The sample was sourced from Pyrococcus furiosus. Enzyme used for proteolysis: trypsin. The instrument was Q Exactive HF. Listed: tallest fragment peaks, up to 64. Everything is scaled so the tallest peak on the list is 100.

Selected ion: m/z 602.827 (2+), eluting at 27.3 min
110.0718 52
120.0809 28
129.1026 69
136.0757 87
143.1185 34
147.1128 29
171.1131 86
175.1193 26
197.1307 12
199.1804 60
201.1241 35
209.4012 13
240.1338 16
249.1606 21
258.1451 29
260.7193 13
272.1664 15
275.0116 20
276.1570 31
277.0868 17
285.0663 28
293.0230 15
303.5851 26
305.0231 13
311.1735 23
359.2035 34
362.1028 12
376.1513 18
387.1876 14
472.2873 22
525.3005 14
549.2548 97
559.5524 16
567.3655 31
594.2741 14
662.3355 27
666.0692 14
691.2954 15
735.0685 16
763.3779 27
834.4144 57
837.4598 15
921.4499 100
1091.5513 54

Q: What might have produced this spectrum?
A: IGLSATIGSEEK
How sure: 99%
Could also be: nothing close

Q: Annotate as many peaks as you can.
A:
y9 921.4499
y5 549.2548
b2 171.1131
y1-H2O 129.1026
y8 834.4144
y11 1091.5513
int LS 201.1241
a2 143.1185
y2 276.1570
y1 147.1128
y2-H2O 258.1451
y7 763.3779
y6 662.3355
b6-H2O 525.3005
y3-H2O 387.1876